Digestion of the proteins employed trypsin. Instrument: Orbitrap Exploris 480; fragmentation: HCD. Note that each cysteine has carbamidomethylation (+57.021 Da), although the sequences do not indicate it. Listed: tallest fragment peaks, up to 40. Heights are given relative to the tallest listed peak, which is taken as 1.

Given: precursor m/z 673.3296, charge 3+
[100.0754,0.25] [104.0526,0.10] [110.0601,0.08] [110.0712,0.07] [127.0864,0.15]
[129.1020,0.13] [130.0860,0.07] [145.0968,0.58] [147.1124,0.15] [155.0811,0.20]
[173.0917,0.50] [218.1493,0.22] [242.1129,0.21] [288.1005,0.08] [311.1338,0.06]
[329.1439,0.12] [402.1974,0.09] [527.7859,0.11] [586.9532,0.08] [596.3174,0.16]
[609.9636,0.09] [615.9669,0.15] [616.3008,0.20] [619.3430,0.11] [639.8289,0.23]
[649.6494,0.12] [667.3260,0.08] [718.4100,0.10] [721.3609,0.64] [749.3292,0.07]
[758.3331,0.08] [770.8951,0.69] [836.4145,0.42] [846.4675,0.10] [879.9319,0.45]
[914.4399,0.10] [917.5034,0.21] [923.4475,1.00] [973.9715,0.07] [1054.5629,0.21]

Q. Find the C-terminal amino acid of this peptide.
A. K, that is, lysine.

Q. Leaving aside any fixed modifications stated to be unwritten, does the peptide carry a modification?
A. None to report.

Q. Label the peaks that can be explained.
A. 147.11: y1 +K; 218.15: y2 +A; 619.34: y6; 718.41: y7 +V; 846.47: y8 +Q; 917.50: y9 +A; 1054.56: y10 +H; 527.79: y10++; 596.32: y11++ +H; 639.83: y12++ +S; 721.36: y13++ +Y; 770.90: y14++ +V; 836.41: y15++ +M; 879.93: y16++ +S; 586.95: y16+++; 923.45: y17++ +S; 615.97: y17+++; 973.97: y18++ +T; 649.65: y18+++; 173.09: b2 +AT; 129.10: y1-H2O; 130.09: y1-NH3; 914.44: y17-H2O++; 155.08: b2-H2O; 242.11: b3-H2O; 329.14: b4-H2O; 145.10: a2; 667.33: parent-H2O+++; 402.20: internal SNSI; 104.05: M immonium; 110.07: H immonium; 616.30: y17+++ isotope

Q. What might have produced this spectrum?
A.
* ATSSMVYSHHAQVSNSIAK [99%]